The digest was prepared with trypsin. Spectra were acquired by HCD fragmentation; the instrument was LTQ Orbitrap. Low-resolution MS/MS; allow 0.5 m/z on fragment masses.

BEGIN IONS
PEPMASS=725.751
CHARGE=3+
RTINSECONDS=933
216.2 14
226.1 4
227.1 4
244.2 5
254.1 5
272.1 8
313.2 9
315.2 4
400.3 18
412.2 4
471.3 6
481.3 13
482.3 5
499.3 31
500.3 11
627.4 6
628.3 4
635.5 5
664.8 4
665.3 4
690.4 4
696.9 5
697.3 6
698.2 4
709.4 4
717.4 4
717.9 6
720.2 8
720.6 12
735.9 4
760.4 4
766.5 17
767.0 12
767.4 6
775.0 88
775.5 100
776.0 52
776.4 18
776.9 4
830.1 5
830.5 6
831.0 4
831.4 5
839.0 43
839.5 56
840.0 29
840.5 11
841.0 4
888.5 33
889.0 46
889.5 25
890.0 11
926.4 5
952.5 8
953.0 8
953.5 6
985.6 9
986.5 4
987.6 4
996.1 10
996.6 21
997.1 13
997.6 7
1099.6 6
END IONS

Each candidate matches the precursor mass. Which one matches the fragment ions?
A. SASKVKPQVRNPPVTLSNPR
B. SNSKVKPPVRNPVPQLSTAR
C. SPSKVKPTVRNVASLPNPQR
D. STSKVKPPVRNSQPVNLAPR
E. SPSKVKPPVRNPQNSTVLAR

Candidate E, SPSKVKPPVRNPQNSTVLAR. Matches among the b and y ions: 3 for A, 4 for B, 10 for C, 3 for D and 13 for E.

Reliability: confident
What each peak is:
mz,ion
244.2,a3
254.1,b3-H2O
272.1,b3
400.3,b4
481.3,b5-H2O
499.3,b5
500.3,b5 isotope
627.4,b6
720.2,prec-H2O+++
760.4,y7
775.0,y14++
839.0,y15++
888.5,y8
889.0,y16++
953.0,y17++
985.6,y9
986.5,y9 isotope
996.6,y18++
1099.6,y10